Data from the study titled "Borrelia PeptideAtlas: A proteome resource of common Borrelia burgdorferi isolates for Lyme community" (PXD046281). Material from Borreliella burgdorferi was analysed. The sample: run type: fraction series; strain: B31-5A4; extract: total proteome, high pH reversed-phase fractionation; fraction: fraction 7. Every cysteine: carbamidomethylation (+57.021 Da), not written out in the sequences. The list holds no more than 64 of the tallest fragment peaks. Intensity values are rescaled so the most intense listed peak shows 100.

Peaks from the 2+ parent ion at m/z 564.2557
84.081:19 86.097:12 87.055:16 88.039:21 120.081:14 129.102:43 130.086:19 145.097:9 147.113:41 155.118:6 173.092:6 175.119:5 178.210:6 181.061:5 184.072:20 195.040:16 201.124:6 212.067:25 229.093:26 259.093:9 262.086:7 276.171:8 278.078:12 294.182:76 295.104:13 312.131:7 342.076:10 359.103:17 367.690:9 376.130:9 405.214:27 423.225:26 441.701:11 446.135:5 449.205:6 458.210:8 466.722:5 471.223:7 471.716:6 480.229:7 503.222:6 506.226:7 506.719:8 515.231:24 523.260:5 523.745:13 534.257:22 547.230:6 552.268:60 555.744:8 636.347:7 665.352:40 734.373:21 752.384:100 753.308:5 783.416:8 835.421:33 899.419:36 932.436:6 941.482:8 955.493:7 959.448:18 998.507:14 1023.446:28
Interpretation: NNM(+15.99)SLEEFK [firm]
Modified residues: oxidation on M3
Theoretical neutral mass: 1126.4965 Da
Explained intensity: 69%
Bonds covered: 7 of 8
Neutral mass: 1126.497 Da
Order taken from the database: none
Explained peaks:
84.081 → K-NH3 immonium
86.097 → L/I immonium
87.055 → a1
120.081 → F immonium
129.102 → y1-H2O
130.086 → y1-NH3
147.113 → y1
201.124 → internal-SL
212.067 → b2-NH3
229.093 → b2
259.093 → internal-EE
262.086 → internal-NM(+15.99)
276.171 → y2-H2O
294.182 → y2
312.131 → b3-CH4SO
359.103 → b3-NH3
367.690 → y6-H2O²⁺
376.130 → b3
405.214 → y3-H2O
423.225 → y3
441.701 → y7-NH3²⁺
446.135 → b4-NH3
534.257 → y4-H2O
552.268 → y4
555.744 → p-NH3²⁺
665.352 → y5
734.373 → y6-H2O
752.384 → y6
835.421 → y7-CH4SO
899.419 → y7